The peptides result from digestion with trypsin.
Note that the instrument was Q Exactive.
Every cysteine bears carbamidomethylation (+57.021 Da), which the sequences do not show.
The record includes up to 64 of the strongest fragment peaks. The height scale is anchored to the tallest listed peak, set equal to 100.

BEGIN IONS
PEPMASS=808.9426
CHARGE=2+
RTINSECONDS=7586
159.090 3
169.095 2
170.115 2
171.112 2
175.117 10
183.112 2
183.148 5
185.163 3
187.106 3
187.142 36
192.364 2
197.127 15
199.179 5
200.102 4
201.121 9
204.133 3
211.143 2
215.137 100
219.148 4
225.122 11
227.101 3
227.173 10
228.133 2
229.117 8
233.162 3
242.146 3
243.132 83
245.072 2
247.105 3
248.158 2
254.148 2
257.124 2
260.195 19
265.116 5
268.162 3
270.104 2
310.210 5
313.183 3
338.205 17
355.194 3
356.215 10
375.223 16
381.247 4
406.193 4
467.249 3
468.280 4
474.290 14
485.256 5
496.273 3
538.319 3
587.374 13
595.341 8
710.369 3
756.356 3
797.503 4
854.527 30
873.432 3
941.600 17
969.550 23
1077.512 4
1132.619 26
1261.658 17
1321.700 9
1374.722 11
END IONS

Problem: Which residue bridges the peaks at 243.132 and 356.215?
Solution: Gap of 113.083 observed, consistent with residue mass 113.084 for leucine or isoleucine (L/I).

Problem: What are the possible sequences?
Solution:
- EILEYDGPILVDIK (secure)

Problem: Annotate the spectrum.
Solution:
ion	m/z
a2	215.137
b2	243.132
y8	854.527
y10	1132.619
y9	969.550
y2	260.195
b3-H2O	338.205
y11	1261.658
y3	375.223
y4	474.290
y5	587.374
y12	1374.722
b2-H2O	225.122
b3	356.215
int(IL)	227.173
int(DI-CO)	201.121
int(DI)	229.117
int(PI-CO)	183.148
int(IL-CO)	199.179
b4	485.256
y7	797.503
int(LEY)	406.193
int(GPIL)	381.247
int(PILVD)	538.319
b4-H2O	467.249
int(GPI)	268.162
int(PI)	211.143
int(DGP)	270.104

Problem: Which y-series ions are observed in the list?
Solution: y2, y3, y4, y5, y7, y8, y9, y10, y11 and y12.